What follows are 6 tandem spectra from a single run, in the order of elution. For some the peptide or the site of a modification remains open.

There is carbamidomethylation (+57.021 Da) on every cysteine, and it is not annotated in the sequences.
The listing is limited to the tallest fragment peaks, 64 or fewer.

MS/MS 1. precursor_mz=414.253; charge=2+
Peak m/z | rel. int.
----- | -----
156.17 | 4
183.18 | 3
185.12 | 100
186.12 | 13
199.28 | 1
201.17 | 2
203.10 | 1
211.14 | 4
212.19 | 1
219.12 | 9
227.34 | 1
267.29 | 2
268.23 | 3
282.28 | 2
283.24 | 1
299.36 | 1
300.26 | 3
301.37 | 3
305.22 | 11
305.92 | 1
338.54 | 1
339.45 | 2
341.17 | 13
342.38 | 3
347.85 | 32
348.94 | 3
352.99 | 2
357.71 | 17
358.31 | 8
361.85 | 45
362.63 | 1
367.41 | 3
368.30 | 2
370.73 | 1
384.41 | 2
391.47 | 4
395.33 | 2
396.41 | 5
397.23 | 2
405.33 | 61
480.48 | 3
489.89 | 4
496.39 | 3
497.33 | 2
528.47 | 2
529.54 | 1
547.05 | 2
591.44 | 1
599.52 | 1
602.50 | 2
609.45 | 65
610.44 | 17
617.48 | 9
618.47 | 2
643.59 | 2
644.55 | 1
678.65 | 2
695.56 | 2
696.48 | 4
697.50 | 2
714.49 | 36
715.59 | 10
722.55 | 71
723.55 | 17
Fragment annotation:
a2: 183.18
b2: 211.14
y2: 219.12
b5²⁺: 305.22
a3: 339.45
y6²⁺: 357.71
b6²⁺: 361.85
b3: 367.41
precursor-H2O²⁺: 405.33
b4: 480.48
b5: 609.45
b5 isotope: 610.44
y5: 617.48
y5 isotope: 618.47
y6-H2O: 696.48
y6: 714.49
y6 isotope: 715.59
b6: 722.55
b6 isotope: 723.55
Candidates, best first:
  IPRIELS: very strong, 99%
Molecular formula: C37H66N10O11; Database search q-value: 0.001; Protein match: Polyketide biosynthesis acyl-carrier-protein AcpK (acpK, Q7PC63); Termini: one end was not made by the enzyme

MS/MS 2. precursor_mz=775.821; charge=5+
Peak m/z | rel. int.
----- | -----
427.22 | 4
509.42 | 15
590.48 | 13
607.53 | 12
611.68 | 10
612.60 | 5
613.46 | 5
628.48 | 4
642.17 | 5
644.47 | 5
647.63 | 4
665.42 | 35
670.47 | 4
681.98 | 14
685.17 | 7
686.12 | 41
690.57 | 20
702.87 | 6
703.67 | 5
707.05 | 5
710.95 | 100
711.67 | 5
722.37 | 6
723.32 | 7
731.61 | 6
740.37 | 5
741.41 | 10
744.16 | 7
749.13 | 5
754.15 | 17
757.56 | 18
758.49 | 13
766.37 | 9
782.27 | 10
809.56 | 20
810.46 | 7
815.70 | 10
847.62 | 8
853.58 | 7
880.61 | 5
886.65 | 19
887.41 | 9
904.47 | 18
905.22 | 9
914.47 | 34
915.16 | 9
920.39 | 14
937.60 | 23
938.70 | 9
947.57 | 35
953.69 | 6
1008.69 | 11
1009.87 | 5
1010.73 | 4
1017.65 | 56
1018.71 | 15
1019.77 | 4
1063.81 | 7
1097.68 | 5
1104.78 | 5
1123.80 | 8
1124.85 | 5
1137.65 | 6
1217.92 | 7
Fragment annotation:
y4-H2O: 427.22
y9²⁺: 509.42
b11²⁺: 590.48
a6: 665.42
y6: 686.12
b14²⁺: 702.87
y7-NH3: 740.37
y7: 757.56
y14²⁺: 766.37
b24³⁺: 815.70
b26³⁺: 886.65
y17²⁺: 915.16
y8 or b27³⁺: 920.39
y9: 1017.65
y9 isotope: 1018.71
y21²⁺: 1137.65
Candidates, best first:
  HGVVHYAVANMPGAVPRTSTIALTNVTVPYALQIANK via the M+1 peak: moderate, 80%

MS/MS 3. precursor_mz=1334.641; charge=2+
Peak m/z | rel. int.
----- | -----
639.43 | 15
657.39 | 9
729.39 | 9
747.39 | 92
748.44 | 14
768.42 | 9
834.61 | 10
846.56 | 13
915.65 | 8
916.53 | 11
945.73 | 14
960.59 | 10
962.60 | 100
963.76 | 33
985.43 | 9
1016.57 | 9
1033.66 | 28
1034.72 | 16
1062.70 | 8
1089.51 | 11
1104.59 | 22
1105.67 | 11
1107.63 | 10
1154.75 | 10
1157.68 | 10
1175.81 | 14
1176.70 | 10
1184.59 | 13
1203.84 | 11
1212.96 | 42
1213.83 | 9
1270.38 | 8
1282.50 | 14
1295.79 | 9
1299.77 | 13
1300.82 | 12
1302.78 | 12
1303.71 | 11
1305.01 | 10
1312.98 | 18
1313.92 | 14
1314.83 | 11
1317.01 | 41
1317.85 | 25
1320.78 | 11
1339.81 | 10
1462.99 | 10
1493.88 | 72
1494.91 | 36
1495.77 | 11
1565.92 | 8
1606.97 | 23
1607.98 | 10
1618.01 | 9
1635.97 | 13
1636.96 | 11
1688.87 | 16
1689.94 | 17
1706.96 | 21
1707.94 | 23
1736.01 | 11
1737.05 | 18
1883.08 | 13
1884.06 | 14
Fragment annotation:
b6-H2O: 639.43
b6: 657.39
y14²⁺: 747.39
b7-H2O: 768.42
b8-H2O: 915.65
b8-NH3: 916.53
y9: 962.60
y9 isotope: 963.76
y10: 1033.66
y10 isotope: 1034.72
b9: 1062.70
y11: 1104.59
y11 isotope: 1105.67
b10-H2O: 1157.68
y22²⁺: 1212.96
y23²⁺: 1270.38
b11-H2O: 1320.78
y14: 1493.88
y14 isotope: 1494.91
y15: 1606.97
y15 isotope: 1607.98
b14: 1635.97
b14 isotope: 1636.96
b15-H2O: 1688.87
b15: 1706.96
b15 isotope: 1707.94
y16: 1736.01
y17: 1883.08
y17 isotope: 1884.06
Candidates, best first:
  EDGNKIEFELYPEAAPGTVANFEK: strong, 90%
Molecular formula: C120H178N28O41; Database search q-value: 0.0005; Protein match: Peptidyl-prolyl cis-trans isomerase B (ppiB, P35137); Termini: one end was not made by the enzyme

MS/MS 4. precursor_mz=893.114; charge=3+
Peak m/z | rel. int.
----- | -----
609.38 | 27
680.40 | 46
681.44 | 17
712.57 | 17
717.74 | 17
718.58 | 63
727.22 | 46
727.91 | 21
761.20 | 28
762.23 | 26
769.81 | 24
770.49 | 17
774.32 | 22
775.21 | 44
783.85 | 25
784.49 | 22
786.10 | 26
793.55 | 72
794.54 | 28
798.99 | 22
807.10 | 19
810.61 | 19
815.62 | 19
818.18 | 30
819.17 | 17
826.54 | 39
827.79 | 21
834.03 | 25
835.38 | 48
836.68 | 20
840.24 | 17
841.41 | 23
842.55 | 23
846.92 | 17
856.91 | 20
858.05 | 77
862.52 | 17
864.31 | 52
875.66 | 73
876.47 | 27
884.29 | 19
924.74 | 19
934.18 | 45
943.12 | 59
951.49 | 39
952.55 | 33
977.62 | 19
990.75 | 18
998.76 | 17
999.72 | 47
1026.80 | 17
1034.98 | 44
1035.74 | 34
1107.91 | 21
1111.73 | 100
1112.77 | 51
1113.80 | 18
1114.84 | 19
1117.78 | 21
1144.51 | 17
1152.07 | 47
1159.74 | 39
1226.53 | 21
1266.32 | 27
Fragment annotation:
y5: 609.38
y6: 680.40
b13²⁺: 727.22
b14²⁺: 783.85
y7: 793.55
y7 isotope: 794.54
b7: 810.61
b15²⁺ or y8: 864.31
b17²⁺: 943.12
y9: 951.49
b18²⁺: 999.72
b19²⁺: 1034.98
y10: 1111.73
y10 isotope: 1112.77
b21²⁺: 1152.07
b23²⁺: 1266.32
Candidates, best first:
  ILIFGHQ[+0.9840]NPDTDTICSAIAYADLK: moderate, 65%
  ILIFGHQN[+0.9840]PDTDTICSAIAYADLK: very weak, 30%
Protein match: Manganese-dependent inorganic pyrophosphatase (ppaC, P37487)

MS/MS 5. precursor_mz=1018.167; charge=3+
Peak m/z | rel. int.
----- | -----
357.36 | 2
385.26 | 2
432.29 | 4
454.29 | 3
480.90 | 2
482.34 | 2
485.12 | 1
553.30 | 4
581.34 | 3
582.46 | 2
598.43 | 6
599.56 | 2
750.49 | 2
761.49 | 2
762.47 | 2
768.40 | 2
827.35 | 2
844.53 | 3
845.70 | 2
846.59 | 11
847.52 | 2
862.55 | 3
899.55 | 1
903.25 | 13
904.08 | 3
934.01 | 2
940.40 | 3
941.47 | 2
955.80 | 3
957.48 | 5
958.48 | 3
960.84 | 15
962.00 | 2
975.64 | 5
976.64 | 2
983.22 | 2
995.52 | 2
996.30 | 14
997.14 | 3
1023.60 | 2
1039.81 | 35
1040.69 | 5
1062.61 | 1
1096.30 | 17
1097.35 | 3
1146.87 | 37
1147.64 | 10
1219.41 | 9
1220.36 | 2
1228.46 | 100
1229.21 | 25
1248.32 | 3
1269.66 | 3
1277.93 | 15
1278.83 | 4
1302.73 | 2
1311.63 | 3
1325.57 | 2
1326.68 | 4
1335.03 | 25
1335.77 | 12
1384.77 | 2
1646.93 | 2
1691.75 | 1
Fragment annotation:
y4: 432.29
b6-NH3: 581.34
b6: 598.43
b6 isotope: 599.56
b7: 761.49
b8-H2O: 844.53
b8-H2O isotope: 845.70
y15²⁺: 846.59
b8: 862.55
y16²⁺ or b17²⁺: 903.25
b9-H2O: 957.48
y17²⁺: 960.84
b9: 975.64
b9 isotope: 976.64
y18²⁺: 996.30
y19²⁺: 1039.81
y20²⁺: 1096.30
y21²⁺: 1146.87
y22-H2O²⁺: 1219.41
y22²⁺: 1228.46
y23²⁺: 1277.93
y24²⁺: 1335.03
Candidates, best first:
  LGDVNVYTISADLPFAQARWCGAN[+0.9840]GIDK: moderate, 70%
  LGDVNVYTISADLPFAQ[+0.9840]ARWCGANGIDK: very weak, 10%

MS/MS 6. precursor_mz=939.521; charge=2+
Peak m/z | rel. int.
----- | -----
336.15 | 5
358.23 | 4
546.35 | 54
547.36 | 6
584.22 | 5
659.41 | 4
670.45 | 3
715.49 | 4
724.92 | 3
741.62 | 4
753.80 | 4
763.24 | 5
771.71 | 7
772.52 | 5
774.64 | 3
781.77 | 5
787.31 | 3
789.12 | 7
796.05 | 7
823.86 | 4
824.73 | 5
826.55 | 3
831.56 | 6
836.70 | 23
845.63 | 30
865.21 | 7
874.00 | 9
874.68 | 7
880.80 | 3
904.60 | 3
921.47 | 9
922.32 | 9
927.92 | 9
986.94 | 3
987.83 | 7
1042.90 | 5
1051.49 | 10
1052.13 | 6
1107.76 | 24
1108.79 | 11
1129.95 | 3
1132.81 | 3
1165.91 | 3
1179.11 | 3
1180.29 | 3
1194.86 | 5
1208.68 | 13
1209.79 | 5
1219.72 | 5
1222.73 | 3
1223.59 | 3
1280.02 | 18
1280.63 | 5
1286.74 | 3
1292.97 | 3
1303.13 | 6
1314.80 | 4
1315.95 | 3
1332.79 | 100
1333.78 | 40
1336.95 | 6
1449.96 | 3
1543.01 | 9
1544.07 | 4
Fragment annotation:
y3: 336.15
y5: 546.35
y5 isotope: 547.36
y6: 659.41
b6: 670.45
b7: 771.71
b7 isotope: 772.52
b15-H2O²⁺: 836.70
b15²⁺: 845.63
b16²⁺: 874.00
y10: 1107.76
y10 isotope: 1108.79
y11: 1208.68
y11 isotope: 1209.79
b11: 1219.72
b12-H2O: 1314.80
b12-H2O isotope: 1315.95
b12: 1332.79
b12 isotope: 1333.78
y12: 1336.95
y13: 1449.96
b14: 1543.01
b14 isotope: 1544.07
Candidates, best first:
  VTEVLQTPDHVLPLFGL: very strong, 99%
Molecular formula: C88H140N20O25; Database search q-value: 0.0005; Protein match: FMN reductase (NADPH) (nfrA1, P39605); Termini: one end was not made by the enzyme

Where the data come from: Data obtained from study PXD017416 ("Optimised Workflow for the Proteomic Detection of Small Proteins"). Sample organism: Bacillus subtilis subsp. subtilis str. 168. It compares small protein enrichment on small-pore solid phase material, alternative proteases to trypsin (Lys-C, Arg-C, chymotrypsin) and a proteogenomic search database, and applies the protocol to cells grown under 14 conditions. Sample details: strain: 168 trp+; material: cells (intracellular proteins); extract: Lys-C digest; method: LTQ Orbitrap Elite, CID. enzyme=trypsin. Ions fragmented via CID. MS2 resolution: low (0.5 m/z tolerance).